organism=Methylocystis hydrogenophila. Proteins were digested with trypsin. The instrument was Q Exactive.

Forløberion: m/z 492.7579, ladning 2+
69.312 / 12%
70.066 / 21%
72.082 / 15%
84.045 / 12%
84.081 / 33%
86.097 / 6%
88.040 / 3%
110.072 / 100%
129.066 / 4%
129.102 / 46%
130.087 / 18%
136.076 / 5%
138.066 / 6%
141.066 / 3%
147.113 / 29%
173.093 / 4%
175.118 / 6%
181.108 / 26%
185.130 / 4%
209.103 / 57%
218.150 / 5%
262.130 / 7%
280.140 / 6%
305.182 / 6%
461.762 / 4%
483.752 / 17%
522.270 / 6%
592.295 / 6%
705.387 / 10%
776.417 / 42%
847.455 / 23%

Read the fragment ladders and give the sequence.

The neutral mass of the precursor (m/z 492.7579, 2+) is 983.501 Da.

y series (read from the C-terminus; start 19.018, water plus a proton):
y1 147.113: +128.095 = K
y2 218.150: +71.037 = A
y3 305.182: +87.032 = S
y? 592.295: +287.113 = perhaps T + W (order unknown)
y? 705.387: +113.092 = L/I
y? 776.417: +71.030 = A
y? 847.455: +71.038 = A
Gap from the last y ion to MH+: 137.05 = H

The b ions, taken from the N-terminus, build up from a proton (1.007):
b2 209.103: +208.096 = perhaps A + H (order unknown)
b3 280.140: +71.037 = A
b5 522.270: +242.130 = perhaps E + L/I, or K + N (order unknown)

Joining the ladders at b 522.270 and y 592.295: 129.05 = E
Joining the ladders at b 522.270 and y 305.182: 158.06 = perhaps A + S, or G + T (order unknown)

Partial sequence: HAALE[158.06]SAK. Leu and Ile weigh the same, so both are written L.

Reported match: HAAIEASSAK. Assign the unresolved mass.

AS weighs 158.069, for the gap of 158.06.
Whole peptide: calculated 983.504 Da, measured 983.501.

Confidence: very strong
Fragment assignments:
y1: 147.113
y2: 218.150
y3: 305.182
y6: 592.295
y7: 705.387
y8: 776.417
y9: 847.455
b2: 209.103
b3: 280.140
b5: 522.270
y1-H2O: 129.102
y1-NH3: 130.087
b3-H2O: 262.130
a2: 181.108
precursor-H2O++: 483.752
AI internal: 185.130
Imm-E-H2O: 84.045
Imm-K-NH3: 84.081
Imm-L/I: 86.097
Imm-H: 110.072